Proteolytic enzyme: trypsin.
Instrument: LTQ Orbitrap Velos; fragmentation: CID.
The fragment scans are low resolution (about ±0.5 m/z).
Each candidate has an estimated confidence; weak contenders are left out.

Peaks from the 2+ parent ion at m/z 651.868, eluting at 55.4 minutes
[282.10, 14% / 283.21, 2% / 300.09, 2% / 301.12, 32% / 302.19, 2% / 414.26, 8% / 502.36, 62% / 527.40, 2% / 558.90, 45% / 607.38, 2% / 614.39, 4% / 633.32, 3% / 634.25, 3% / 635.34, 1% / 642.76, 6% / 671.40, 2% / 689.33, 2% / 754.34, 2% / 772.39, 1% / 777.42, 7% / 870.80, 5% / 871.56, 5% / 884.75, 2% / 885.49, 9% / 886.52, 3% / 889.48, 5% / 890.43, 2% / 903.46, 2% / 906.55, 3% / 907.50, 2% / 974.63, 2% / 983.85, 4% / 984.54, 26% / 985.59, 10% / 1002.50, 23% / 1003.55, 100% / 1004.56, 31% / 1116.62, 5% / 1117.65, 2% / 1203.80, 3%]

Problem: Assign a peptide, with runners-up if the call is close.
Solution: VSLPEYSLLPGK
ID confidence: very strong, 99%
Competing matches: none in contention

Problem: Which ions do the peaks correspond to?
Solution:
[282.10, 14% [b3-H2O+] / 283.21, 2% [?] / 300.09, 2% [?] / 301.12, 32% [y3+] / 302.19, 2% [?] / 414.26, 8% [y4+] / 502.36, 62% [y9++] / 527.40, 2% [y5+] / 558.90, 45% [y10++] / 607.38, 2% [?] / 614.39, 4% [y6+] / 633.32, 3% [?] / 634.25, 3% [?] / 635.34, 1% [?] / 642.76, 6% [?] / 671.40, 2% [b6-H2O+] / 689.33, 2% [b6+] / 754.34, 2% [?] / 772.39, 1% [?] / 777.42, 7% [y7+] / 870.80, 5% [?] / 871.56, 5% [?] / 884.75, 2% [?] / 885.49, 9% [?] / 886.52, 3% [?] / 889.48, 5% [?] / 890.43, 2% [?] / 903.46, 2% [?] / 906.55, 3% [y8+] / 907.50, 2% [y8+ isotope] / 974.63, 2% [?] / 983.85, 4% [?] / 984.54, 26% [b9-H2O+] / 985.59, 10% [b9-H2O+ isotope] / 1002.50, 23% [b9+] / 1003.55, 100% [y9+] / 1004.56, 31% [y9+ isotope] / 1116.62, 5% [y10+] / 1117.65, 2% [y10+ isotope] / 1203.80, 3% [y11+]]

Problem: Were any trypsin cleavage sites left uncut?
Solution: There are none.

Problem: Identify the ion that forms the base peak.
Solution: What appears at m/z 1003.55 is y9+, namely the last 9 residues (PEYSLLPGK), charge 1+.